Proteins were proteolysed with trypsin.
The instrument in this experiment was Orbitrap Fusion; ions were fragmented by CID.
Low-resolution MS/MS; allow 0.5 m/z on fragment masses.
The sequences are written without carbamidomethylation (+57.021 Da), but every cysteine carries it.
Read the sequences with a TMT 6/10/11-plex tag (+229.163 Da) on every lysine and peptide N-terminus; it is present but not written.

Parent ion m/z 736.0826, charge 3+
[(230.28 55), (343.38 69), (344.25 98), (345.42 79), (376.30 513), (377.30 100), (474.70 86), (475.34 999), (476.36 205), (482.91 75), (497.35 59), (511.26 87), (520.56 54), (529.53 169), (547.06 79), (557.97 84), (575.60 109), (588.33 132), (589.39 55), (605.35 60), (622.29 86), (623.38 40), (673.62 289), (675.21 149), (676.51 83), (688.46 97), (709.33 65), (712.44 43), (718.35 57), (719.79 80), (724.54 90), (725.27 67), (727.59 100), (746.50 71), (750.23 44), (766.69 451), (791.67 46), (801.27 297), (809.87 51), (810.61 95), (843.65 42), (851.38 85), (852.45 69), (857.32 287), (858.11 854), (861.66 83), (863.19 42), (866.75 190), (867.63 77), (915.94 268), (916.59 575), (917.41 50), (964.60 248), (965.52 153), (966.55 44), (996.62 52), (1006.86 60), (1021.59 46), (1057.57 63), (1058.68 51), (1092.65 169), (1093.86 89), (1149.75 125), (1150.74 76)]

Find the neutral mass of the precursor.
2205.226 Da, found by subtracting 1.00728 from the m/z and multiplying the difference by 3.

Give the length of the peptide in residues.
It contains 17 residues.

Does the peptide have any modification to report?
No.

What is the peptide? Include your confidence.
CLGQYIGAGPVDASLVK
Probability: 99%

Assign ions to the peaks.
376.30 y1 | 588.33 y3 | 746.50 y5 | 861.66 y6 | 1057.57 y8 | 529.53 y8(2+) | 557.97 y9(2+) | 622.29 y11(2+) | 688.46 b4 | 851.38 b5 | 964.60 b6 | 1021.59 b7 | 1092.65 b8 | 547.06 b8(2+) | 1149.75 b9 | 575.60 b9(2+) | 673.62 b11(2+) | 766.69 b13(2+) | 809.87 b14(2+) | 866.75 b15(2+) | 915.94 b16(2+) | 475.34 y2 or a2 | 377.30 y1 13C | 589.39 y3 13C | 965.52 b6 13C | 1058.68 y8 13C | 1150.74 b9 13C

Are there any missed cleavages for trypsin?
No.

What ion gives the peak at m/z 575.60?
m/z 575.60 is due to b9(2+), that is, the first 9 residues (CLGQYIGAG), charge 2+.

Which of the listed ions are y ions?
y1, y3, y5, y6, y8, y9 and y11.